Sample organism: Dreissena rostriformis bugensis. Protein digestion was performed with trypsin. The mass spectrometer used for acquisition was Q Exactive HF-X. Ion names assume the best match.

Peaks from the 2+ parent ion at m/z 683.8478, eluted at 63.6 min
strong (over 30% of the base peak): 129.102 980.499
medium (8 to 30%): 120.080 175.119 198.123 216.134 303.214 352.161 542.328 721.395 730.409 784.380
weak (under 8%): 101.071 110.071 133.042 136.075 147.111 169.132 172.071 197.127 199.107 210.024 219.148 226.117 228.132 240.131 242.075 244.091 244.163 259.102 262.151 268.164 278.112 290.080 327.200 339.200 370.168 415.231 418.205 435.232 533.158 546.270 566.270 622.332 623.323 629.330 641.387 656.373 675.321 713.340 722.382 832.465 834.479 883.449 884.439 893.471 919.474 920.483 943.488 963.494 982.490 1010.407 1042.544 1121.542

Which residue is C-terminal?
Arginine, written R.

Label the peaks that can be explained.
175.119 [y1 +R], 435.232 [y3 +PY], 566.270 [y4 +M], 713.340 [y5 +F], 784.380 [y6 +A], 883.449 [y7 +V], 980.499 [y8 +P], 172.071 [b2 +GN], 259.102 [b3 +S], 418.205 [y3-NH3], 242.075 [b3-NH3], 370.168 [b4-NH3], 169.132 [int(PV-CO)], 197.127 [int(PV)], 198.123 [int(SK-H2O)], 216.134 [int(SK)], 268.164 [int(PVA)], 415.231 [int(PVAF)], 546.270 [int(PVAFM)], 120.080 [imm F], 136.075 [imm Y]

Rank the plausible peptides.
GNSKPVAFMPYR, probability 0.99

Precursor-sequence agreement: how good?
Against the calculated m/z of 683.8504, the error is -3.9 ppm.

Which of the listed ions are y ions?
y1, y3, y4, y5, y6, y7 and y8.

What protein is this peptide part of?
Oligosaccharyltransferase complex subunit (DPMN_148156, A0A9D4F919, Dreissena polymorpha), residues 67 to 78.